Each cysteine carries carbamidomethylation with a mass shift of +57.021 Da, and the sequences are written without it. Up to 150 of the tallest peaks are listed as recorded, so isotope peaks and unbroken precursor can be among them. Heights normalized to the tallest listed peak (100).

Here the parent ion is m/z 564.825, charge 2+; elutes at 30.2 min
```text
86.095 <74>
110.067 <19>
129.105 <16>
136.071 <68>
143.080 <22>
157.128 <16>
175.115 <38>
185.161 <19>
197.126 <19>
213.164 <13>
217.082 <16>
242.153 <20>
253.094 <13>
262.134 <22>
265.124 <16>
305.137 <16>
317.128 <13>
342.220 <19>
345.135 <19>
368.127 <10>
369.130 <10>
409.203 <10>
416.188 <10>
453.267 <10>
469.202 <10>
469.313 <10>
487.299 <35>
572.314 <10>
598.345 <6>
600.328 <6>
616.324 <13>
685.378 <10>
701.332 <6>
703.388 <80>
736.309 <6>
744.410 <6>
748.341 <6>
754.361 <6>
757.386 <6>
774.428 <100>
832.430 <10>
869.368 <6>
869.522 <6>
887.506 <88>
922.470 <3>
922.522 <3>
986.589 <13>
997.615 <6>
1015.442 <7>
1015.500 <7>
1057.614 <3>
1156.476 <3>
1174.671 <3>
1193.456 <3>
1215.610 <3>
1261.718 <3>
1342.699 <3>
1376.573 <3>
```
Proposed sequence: AAVLASEQALR
Match probability: 0.99
Molecular formula: C48H85N15O16; Intensity explained: 57%; Backbone bonds with an ion: 8 of 10; Precursor neutral mass: 1127.635 Da
Annotated peaks:
mz,ion
86.095,imm. L/I
143.080,b2
175.115,y1
213.164,internal VL
217.082,internal SE
242.153,b3
342.220,y3-NH3
416.188,internal ASEQ
487.299,y4
598.345,y5-H2O
616.324,y5
685.378,y6-H2O
703.388,y6
757.386,y7-NH3
774.428,y7
869.522,y8-H2O
887.506,y8
986.589,y9
1057.614,y10

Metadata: The proteins had been digested by trypsin.